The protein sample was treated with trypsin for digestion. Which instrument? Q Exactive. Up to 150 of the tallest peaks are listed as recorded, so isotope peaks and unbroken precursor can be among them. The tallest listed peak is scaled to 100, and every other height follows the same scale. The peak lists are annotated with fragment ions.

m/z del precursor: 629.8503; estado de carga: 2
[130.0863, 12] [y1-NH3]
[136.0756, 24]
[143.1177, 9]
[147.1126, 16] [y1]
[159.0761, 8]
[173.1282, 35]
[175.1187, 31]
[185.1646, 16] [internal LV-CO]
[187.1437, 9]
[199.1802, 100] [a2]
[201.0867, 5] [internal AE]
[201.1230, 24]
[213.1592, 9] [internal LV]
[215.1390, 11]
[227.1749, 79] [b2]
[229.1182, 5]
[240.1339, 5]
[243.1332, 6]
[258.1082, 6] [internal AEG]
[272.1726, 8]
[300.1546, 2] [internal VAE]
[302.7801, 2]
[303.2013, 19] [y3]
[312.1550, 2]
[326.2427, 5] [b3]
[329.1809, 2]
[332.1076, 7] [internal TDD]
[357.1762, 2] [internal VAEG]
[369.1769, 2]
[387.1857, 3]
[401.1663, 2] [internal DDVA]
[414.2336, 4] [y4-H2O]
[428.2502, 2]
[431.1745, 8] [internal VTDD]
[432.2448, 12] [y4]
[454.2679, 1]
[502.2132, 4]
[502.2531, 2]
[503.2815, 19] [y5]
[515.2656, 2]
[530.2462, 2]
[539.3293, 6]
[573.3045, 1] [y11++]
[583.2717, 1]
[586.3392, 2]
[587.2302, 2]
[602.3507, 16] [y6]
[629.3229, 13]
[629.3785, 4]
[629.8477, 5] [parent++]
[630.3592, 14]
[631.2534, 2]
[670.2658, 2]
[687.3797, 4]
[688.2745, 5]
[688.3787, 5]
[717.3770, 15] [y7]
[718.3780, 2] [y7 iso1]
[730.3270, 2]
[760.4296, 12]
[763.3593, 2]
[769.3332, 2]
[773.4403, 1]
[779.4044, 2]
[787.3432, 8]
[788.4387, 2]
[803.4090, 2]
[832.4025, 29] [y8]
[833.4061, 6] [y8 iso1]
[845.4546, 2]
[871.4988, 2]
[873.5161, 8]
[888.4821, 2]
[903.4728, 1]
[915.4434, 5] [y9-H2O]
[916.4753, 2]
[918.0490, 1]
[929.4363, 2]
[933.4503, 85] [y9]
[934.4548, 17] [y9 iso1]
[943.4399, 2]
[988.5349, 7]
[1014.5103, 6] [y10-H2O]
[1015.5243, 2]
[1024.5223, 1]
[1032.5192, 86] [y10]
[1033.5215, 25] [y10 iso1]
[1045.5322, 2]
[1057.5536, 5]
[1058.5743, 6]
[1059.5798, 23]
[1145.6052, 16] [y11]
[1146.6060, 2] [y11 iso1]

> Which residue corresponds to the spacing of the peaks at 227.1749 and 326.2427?
The observed gap, 99.0678, agrees with the residue mass of valine (V), 99.0684.

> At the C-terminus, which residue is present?
Residue: lysine (K).

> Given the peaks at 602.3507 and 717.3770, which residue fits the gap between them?
That is a gap of 115.0263, so it matches aspartate (D) (residue mass 115.0269).

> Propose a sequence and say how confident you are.
ILVTDDVAEGVK
Estimated confidence: 99%
Probable second peptide in the scan: TVADISNATVLR [z=2] - y1 175.1187, b2 201.1230, b4 387.1857, y7 760.4296, y8 873.5161, y9 988.5349, y10 1059.5798